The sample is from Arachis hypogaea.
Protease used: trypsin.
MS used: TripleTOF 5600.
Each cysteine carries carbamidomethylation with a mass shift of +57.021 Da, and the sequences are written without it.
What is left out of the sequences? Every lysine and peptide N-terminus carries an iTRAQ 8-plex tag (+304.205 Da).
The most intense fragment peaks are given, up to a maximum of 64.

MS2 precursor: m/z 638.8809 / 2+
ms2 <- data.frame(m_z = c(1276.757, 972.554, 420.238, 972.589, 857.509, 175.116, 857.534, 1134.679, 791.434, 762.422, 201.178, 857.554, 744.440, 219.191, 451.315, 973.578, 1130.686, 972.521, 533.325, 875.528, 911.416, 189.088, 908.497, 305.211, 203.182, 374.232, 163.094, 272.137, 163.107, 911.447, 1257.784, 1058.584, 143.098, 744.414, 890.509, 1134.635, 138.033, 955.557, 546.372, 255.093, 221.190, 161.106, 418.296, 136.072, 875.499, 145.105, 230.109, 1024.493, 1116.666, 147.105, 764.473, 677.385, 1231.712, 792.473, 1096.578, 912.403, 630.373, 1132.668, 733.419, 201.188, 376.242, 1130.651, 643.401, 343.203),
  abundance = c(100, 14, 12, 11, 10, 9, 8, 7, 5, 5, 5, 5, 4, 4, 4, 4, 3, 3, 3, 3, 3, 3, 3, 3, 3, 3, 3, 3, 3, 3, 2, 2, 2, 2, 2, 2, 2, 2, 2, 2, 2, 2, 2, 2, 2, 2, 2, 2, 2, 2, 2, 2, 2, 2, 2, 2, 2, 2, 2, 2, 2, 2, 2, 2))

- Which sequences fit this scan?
  DLTQLINR
Chance of being right: 99%

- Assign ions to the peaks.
  y(1) 175.116
y(5) 643.401
y(6) 744.440
y(7) 857.509
b(1) 420.238
b(2) 533.325
b(4) 762.422
b(5) 875.528
y(2)-NH3 272.137
b(4)-H2O 744.414
precursor-NH3^2+ 630.373
precursor 1276.757
whole tag 305.211